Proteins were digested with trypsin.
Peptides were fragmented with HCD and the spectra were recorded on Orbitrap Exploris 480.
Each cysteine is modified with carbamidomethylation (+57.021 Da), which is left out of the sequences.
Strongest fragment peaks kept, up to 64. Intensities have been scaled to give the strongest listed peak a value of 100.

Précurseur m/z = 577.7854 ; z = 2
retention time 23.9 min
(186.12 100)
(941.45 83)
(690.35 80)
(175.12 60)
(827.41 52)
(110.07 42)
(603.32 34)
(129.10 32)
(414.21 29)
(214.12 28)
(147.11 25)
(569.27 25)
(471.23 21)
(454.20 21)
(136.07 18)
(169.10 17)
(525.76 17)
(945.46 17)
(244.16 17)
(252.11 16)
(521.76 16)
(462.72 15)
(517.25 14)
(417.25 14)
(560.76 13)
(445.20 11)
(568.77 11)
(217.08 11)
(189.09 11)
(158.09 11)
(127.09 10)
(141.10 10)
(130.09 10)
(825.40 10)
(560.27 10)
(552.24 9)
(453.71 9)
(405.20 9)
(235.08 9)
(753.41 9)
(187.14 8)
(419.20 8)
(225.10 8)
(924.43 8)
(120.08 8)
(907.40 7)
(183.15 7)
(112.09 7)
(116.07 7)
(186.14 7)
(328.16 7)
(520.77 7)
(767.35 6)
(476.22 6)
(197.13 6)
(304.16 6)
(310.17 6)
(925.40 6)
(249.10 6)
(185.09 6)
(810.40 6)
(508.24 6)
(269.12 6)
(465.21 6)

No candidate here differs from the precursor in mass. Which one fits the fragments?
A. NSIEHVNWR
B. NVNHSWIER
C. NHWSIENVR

Option B.

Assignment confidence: 99%
Fragment matches: 186.12 is a2 | 941.45 is y7 | 690.35 is y5 | 175.12 is y1 | 827.41 is y6 | 110.07 is imm H | 603.32 is y4 | 414.21 is y6^2 | 214.12 is b2 | 569.27 is prec-NH3^2 | 471.23 is y7^2 | 252.11 is internal NH | 462.72 is y7-NH3^2 | 417.25 is y3 | 568.77 is prec-H2O^2 | 158.09 is y1-NH3 | 552.24 is b5 | 405.20 is y6-H2O^2 | 225.10 is internal HS | 924.43 is y7-NH3 | 112.09 is imm R-NH3 | 328.16 is b3 | 520.77 is y8^2 | 304.16 is y2 | 810.40 is y6-NH3 | 465.21 is b4